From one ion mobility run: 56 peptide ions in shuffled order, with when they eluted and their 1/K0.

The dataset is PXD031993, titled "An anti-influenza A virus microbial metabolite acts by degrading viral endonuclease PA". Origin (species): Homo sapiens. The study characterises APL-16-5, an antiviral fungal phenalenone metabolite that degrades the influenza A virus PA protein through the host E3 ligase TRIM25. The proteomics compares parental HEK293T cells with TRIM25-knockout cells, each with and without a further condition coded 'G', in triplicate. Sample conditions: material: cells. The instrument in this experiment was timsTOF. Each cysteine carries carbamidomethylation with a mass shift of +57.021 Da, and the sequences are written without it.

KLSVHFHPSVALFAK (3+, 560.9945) RT 41.8 min; 1/K0 = 0.925
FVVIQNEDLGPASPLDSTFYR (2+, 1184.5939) RT 74.9 min; 1/K0 = 1.282
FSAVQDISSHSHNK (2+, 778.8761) RT 13.4 min; 1/K0 = 1.059
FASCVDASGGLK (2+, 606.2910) RT 24.3 min; 1/K0 = 0.902
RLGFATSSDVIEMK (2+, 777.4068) RT 42.6 min; 1/K0 = 1.104
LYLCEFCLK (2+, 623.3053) RT 60.8 min; 1/K0 = 0.967
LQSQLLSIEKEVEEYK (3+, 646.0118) RT 63.6 min; 1/K0 = 0.953
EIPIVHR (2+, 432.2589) RT 18.3 min; 1/K0 = 0.805
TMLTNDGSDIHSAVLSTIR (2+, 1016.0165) RT 50.4 min; 1/K0 = 1.210
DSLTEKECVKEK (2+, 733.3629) RT 7.4 min; 1/K0 = 1.034
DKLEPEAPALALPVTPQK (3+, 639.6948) RT 54.7 min; 1/K0 = 0.842
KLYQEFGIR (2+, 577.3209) RT 30.8 min; 1/K0 = 0.915
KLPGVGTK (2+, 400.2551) RT 9.2 min; 1/K0 = 0.760
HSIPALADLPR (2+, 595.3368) RT 41.0 min; 1/K0 = 0.927
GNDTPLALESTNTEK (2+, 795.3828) RT 30.1 min; 1/K0 = 1.059
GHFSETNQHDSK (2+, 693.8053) RT 6.1 min; 1/K0 = 0.992
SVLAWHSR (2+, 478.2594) RT 20.5 min; 1/K0 = 0.853
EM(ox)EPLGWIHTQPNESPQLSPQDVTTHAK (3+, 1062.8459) RT 50.1 min; 1/K0 = 1.154
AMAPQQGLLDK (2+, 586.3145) RT 28.0 min; 1/K0 = 0.925
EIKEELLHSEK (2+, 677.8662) RT 15.8 min; 1/K0 = 1.008
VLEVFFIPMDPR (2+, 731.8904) RT 83.9 min; 1/K0 = 0.981
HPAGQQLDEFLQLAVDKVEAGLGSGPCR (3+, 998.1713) RT 85.8 min; 1/K0 = 1.039
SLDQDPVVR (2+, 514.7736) RT 19.2 min; 1/K0 = 0.861
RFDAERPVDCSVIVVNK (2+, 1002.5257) RT 33.5 min; 1/K0 = 1.187
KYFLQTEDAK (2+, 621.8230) RT 19.9 min; 1/K0 = 0.963
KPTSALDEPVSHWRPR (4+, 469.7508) RT 23.3 min; 1/K0 = 0.772
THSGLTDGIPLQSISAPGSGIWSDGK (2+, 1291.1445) RT 66.2 min; 1/K0 = 1.331
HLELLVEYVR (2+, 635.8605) RT 53.9 min; 1/K0 = 0.994
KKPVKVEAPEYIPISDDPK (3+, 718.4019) RT 28.6 min; 1/K0 = 0.948
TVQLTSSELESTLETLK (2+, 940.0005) RT 71.8 min; 1/K0 = 1.222
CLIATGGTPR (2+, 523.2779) RT 21.4 min; 1/K0 = 0.861
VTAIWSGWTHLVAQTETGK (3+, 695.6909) RT 72.4 min; 1/K0 = 0.893
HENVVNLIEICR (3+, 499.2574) RT 47.0 min; 1/K0 = 0.796
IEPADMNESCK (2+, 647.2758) RT 13.8 min; 1/K0 = 0.916
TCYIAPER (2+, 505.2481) RT 16.2 min; 1/K0 = 0.849
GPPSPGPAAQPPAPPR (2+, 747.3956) RT 22.6 min; 1/K0 = 1.021
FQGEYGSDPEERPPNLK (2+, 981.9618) RT 25.7 min; 1/K0 = 1.138
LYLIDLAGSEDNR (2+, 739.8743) RT 62.1 min; 1/K0 = 1.023
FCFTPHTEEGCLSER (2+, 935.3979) RT 35.2 min; 1/K0 = 1.129
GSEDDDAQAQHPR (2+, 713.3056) RT 6.6 min; 1/K0 = 0.980
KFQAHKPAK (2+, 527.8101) RT 1.4 min; 1/K0 = 0.833
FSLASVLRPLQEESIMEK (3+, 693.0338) RT 78.5 min; 1/K0 = 0.884
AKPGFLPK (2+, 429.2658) RT 15.9 min; 1/K0 = 0.792
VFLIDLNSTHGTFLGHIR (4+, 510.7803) RT 66.1 min; 1/K0 = 0.836
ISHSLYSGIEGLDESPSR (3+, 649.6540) RT 41.9 min; 1/K0 = 0.865
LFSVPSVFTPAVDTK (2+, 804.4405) RT 74.1 min; 1/K0 = 1.064
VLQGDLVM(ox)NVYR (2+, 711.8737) RT 42.6 min; 1/K0 = 1.001
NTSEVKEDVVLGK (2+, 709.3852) RT 19.3 min; 1/K0 = 1.012
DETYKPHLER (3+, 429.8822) RT 10.7 min; 1/K0 = 0.795
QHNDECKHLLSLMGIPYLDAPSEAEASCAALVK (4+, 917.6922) RT 73.1 min; 1/K0 = 0.945
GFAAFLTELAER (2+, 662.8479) RT 81.4 min; 1/K0 = 0.984
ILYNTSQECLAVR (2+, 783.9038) RT 37.6 min; 1/K0 = 1.054
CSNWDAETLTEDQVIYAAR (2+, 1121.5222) RT 60.5 min; 1/K0 = 1.244
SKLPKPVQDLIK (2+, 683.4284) RT 35.0 min; 1/K0 = 1.001
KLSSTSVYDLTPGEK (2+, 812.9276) RT 30.4 min; 1/K0 = 1.059
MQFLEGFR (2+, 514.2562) RT 54.7 min; 1/K0 = 0.864